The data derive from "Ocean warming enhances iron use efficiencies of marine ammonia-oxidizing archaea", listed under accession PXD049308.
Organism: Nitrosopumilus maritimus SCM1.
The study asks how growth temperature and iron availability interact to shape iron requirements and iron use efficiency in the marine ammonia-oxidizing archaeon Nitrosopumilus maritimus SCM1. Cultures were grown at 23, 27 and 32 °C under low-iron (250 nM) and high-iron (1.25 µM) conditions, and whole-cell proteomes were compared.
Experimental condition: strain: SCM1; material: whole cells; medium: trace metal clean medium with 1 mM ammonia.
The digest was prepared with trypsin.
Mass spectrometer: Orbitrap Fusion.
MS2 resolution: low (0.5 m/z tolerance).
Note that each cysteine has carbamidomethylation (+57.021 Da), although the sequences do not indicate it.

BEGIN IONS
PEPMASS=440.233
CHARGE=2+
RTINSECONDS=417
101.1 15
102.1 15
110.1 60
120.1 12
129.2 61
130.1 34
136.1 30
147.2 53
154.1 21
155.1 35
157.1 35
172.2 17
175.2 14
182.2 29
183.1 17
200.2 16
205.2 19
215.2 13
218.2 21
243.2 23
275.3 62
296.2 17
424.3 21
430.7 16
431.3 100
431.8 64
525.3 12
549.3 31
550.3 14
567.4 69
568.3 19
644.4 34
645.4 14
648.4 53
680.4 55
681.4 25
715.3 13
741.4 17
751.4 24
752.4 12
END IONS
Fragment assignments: 147.2 is y1+ +K, 218.2 is y2+ +A, 275.3 is y3+ +G, 567.4 is y5+ +EY, 680.4 is y6+ +L, 751.4 is y7+ +A, 200.2 is b2+ +QA, 129.2 is y1-H2O+, 182.2 is b2-H2O+, 296.2 is b3-NH3+, 424.3 is b4-H2O+, 644.4 is b6-H2O+, 715.3 is b7-H2O+, 101.1 is a1+, 172.2 is a2+, 431.3 is parent-H2O++, 136.1 is imm. Y, 568.3 is y5+ M+1, 645.4 is b6-H2O+ M+1, 681.4 is y6+ M+1, 752.4 is y7+ M+1
Interpretation: QALEYGAK
Certainty: 0.99
Formula: C39H62N10O13
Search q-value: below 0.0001
Source protein: phosphoribosylglycinamide formyltransferase 1 (Nmar_1114, A9A4N2)
Organism: Nitrosopumilus maritimus
Order not shown by the fragments: E4-Y5